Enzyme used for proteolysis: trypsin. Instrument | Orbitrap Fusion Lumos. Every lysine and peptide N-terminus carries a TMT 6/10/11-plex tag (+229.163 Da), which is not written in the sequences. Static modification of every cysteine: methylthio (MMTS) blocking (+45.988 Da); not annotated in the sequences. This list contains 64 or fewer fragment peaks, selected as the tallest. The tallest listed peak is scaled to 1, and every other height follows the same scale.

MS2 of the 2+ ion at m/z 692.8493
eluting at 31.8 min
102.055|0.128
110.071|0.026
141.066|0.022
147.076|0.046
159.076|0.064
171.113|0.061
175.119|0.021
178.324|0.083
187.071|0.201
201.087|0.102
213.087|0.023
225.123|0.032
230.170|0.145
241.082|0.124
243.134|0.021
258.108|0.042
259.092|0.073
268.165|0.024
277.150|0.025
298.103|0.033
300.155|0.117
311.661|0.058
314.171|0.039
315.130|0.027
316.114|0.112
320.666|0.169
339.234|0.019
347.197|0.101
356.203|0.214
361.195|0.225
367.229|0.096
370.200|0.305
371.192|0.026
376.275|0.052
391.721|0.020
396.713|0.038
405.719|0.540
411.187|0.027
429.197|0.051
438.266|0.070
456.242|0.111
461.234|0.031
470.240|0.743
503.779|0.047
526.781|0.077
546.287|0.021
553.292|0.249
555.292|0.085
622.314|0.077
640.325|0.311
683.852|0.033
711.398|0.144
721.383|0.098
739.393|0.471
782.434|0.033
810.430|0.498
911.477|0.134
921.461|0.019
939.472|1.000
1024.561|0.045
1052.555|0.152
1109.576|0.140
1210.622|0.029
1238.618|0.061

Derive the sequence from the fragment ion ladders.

The precursor at m/z 692.8493 with charge 2+ has a neutral mass of 1383.684 Da.

b fragments, read from the N-terminus, starting with one proton (1.007):
b1 367.229: +366.222 = H with the terminal +229.16
b2 438.266: +71.037 = A
b3 553.292: +115.026 = D
b4 640.325: +87.033 = S
b5 739.393: +99.068 = V
b6 810.430: +71.037 = A
b7 939.472: +129.042 = E
b8 1052.555: +113.083 = L/I
b9 1109.576: +57.021 = G
b10 1238.618: +129.042 = E
Step from the last b ion to MH+ less water: 128.06 = Q

We match the spectrum to HADSVAELGEQ, calculated mass 1383.683 Da. The mass differences alone cannot distinguish L from I.

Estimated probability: 99%
Peak identities:
E immonium 102.055
H immonium 110.071
y1 147.076
AD-CO internal 159.076
VA internal 171.113
AD internal 187.071
AE internal 201.087
EL-H2O internal 225.123
intact tag 230.170
EL internal 243.134
y2-H2O 258.108
y2-NH3 259.092
VAE internal 300.155
AEL internal 314.171
y3-H2O 315.130
y3-NH3 316.114
a1 339.234
b5-H2O++ 361.195
b1 367.229
b5++ 370.200
AELG internal 371.192
b6-H2O++ 396.713
b6++ 405.719
y4-NH3 429.197
b2 438.266
b7-H2O++ 461.234
b7++ 470.240
b8++ 526.781
b9-H2O++ 546.287
b3 553.292
b9++ 555.292
b4-H2O 622.314
b4 640.325
a5 711.398
b5-H2O 721.383
b5 739.393
a6 782.434
b6 810.430
a7 911.477
b7-H2O 921.461
b7 939.472
a8 1024.561
b8 1052.555
b9 1109.576
a10 1210.622
b10 1238.618